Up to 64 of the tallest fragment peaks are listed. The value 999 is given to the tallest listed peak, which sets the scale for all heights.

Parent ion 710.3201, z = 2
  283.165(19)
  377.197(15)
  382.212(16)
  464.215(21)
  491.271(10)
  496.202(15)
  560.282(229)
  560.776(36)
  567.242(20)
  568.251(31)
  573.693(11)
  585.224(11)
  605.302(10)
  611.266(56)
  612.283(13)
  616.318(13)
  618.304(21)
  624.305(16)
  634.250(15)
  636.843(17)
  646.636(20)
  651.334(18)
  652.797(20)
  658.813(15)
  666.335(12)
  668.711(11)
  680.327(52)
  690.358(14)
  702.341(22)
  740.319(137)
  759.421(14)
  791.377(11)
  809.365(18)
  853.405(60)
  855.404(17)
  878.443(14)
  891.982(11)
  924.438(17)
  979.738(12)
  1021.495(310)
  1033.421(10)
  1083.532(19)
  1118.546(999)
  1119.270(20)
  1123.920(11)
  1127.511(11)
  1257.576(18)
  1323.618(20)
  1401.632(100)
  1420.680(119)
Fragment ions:
464.215	y4
496.202	b5
567.242	b6
624.305	y11++
680.327	b7
740.319	y6
809.365	b8
853.405	y7
924.438	y8
1021.495	y9
1118.546	y10
Proposed peptides: {"GDEPPALEFDSSR": 0.99}
Mods: none
Precursor error: -4.0 ppm
Intensity explained: 61%
Precursor neutral mass: 1418.626 Da
Stretches of unproven order: G1-D2, D10-R13

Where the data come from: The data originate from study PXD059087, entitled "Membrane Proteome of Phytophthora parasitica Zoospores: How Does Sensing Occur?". Biological source: Phytophthora nicotianae. Sample details: material: zoospore cell body membrane fraction; time: zoospore stage; medium: V8 liquid medium, then 2% water agar for 7 days, zoospores released in water; extract: membrane-enriched (Mem-PER), SDS-PAGE gel band in-gel tryptic digest. The proteins had been digested by trypsin. Source instrument: timsTOF Pro.